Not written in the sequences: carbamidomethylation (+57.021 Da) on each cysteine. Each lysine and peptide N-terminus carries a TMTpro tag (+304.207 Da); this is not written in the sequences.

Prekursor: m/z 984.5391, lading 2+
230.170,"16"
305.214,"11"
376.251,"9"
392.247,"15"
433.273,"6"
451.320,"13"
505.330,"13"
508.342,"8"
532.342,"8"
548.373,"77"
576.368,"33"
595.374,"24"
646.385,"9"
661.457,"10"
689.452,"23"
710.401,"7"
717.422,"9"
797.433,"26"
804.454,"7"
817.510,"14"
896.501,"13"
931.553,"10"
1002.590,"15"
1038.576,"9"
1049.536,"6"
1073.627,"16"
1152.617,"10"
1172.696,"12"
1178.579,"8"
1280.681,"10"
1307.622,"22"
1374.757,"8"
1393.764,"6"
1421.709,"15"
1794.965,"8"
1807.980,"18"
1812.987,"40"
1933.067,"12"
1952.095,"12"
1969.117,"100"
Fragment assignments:
y1 +K 451.320
y2 +P 548.373
y3 +I 661.457
b1 +A 376.251
b2 +G 433.273
b3 +V 532.342
b4 +N 646.385
b5 +A 717.422
b6 +S 804.454
b8 +MN 1049.536
b9 +E 1178.579
b10 +E 1307.622
whole tag 305.214
Candidate peptides:
  AGVNASMNEEIPK, probability 0.99
Modified residues: only the fixed ones
Elemental formula: C72[13C]14H144N18[15N]4O27S
Monoisotopic mass: 1967.0643 Da
Share of listed intensity explained: 28%
Backbone bonds with an ion: 11 of 12
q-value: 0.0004
Measured neutral mass: 1967.064 Da

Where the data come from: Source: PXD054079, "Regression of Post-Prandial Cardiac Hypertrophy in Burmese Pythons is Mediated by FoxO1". The material is from Python bivittatus. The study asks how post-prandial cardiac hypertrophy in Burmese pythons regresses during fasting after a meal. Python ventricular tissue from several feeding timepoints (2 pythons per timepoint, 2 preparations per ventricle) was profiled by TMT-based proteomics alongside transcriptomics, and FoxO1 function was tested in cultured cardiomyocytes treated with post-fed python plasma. The sample: material: heart ventricle tissue; mixed: pooled feeding timepoints (TMT multiplex). Protein digestion was performed with trypsin. Instrument = Q Exactive HF-X. Fragments with a clear isotope pattern were recalculated as singly charged ions.